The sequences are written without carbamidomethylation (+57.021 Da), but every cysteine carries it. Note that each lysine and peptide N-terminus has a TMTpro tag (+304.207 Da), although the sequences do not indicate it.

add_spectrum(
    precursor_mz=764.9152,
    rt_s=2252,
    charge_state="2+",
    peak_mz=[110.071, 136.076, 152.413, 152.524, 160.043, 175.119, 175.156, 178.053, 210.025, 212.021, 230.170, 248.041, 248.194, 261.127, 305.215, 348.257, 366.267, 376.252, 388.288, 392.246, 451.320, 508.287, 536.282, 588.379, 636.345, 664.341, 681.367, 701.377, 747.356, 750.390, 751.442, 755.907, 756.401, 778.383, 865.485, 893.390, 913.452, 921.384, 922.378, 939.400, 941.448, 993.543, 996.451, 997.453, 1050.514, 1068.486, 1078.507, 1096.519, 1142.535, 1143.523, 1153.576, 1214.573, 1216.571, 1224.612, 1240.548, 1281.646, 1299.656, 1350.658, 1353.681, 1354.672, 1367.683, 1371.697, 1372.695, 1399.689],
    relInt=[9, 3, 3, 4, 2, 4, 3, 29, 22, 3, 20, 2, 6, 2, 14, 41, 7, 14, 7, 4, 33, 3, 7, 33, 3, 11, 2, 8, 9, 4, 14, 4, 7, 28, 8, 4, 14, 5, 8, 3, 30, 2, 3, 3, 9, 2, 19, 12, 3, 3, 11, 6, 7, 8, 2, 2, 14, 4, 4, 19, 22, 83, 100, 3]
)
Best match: ACQNYHK
Match confidence: very high
Lower-ranked matches: -
Calculated monoisotopic mass: 1527.8113 Da; Precursor mass error: +3.0 ppm; Matched intensity: 41%; Protein match: Phosphatidylcholine transfer protein (Pctp, P53808); Protein positions: 206-212; Precursor neutral mass: 1527.816 Da; Stretches of unproven order: none
Fragment ions: 110.07 imm H | 136.08 imm Y | 305.22 tag ion | 348.26 a(1)+ | 376.25 b(1)+ | 451.32 y(1)+ | 508.29 a(2)+ | 536.28 b(2)+ | 588.38 y(2)+ | 636.35 a(3)+ | 664.34 b(3)+ | 750.39 a(4)+ | 751.44 y(3)+ | 755.91 p-H2O++ | 756.40 p-NH3++ | 778.38 b(4)+ | 865.49 y(4)+ | 913.45 a(5)+ | 941.45 b(5)+ | 993.54 y(5)+ | 1050.51 a(6)+ | 1078.51 b(6)+ | 1153.58 y(6)+

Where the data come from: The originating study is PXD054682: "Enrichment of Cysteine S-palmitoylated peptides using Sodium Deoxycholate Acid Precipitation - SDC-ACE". Species listed for the study: Acyrthosiphon pisum and Mus musculus. Recorded for this sample: material: tissue membrane protein fraction (pooled TMT mix of six tissues); tmt channels: kidney, heart, brain, liver, brown adipose tissue, white adipose tissue (2 replicates each), tissue mixture; extract: SDC-ACE enriched de-palmitoylated peptides; method: TMTpro labelling, high pH RP fractionation, Orbitrap Exploris 480, HCD; fraction: high pH fraction 05. The protease used was trypsin. Fragmentation type: HCD.